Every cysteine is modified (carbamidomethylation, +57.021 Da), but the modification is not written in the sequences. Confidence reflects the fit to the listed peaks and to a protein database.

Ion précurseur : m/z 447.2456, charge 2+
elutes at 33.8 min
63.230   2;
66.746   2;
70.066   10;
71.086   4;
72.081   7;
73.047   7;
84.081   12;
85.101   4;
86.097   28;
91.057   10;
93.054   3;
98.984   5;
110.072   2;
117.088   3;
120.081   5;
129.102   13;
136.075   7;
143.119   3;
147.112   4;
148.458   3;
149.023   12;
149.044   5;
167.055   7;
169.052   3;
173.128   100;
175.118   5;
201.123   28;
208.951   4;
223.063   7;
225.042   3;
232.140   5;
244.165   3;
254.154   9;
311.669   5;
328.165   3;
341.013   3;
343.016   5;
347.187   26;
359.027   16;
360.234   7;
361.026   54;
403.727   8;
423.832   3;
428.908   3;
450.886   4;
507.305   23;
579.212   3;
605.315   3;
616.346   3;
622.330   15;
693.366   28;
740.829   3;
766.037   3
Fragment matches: 84.081 imm(K-NH3), 86.097 imm(L/I), 120.081 imm(F), 173.128 a2, 175.118 y1, 201.123 b2, 232.140 y2, 244.165 a3, 254.154 y4²⁺, 311.669 y5²⁺, 347.187 y6²⁺, 360.234 y3, 403.727 y7²⁺, 507.305 y4, 622.330 y5, 693.366 y6
Candidate: SLADFKGR
Probability: 99%
Modifications: none
Share of listed intensity explained: 57%
Backbone bonds with an ion: 7 of 7
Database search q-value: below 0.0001
Order not fixed by the main ion series: none

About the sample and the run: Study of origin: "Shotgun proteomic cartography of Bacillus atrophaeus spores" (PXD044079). Material from Bacillus atrophaeus ATCC 9372 was analysed. Sample conditions: strain: ATCC 9372; material: spores; extract: SDS-PAGE single band, trypsin digest. Proteolytic enzyme: trypsin. Instrument = Q Exactive HF.